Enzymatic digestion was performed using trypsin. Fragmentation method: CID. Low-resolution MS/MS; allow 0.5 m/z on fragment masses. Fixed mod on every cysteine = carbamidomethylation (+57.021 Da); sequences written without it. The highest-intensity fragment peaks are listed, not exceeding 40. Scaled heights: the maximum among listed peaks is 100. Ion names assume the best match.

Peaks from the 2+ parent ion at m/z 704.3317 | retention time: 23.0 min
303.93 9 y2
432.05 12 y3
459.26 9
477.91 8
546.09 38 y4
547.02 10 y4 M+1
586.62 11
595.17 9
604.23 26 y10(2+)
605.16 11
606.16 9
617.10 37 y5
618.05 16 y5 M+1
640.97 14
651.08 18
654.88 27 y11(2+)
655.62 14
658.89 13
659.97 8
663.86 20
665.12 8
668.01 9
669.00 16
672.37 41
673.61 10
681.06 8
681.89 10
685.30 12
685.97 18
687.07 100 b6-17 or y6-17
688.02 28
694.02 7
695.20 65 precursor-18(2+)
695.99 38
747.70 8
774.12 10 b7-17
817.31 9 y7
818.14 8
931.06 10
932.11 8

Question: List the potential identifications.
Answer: VTEM[Oxidation]NLSANQER - 99%

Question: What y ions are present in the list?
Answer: y2, y3, y4, y5, y7, y10 and y11.

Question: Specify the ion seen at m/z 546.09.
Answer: The peak at m/z 546.09 is assigned to y4, which represents the last 4 residues (NQER), charge 1+.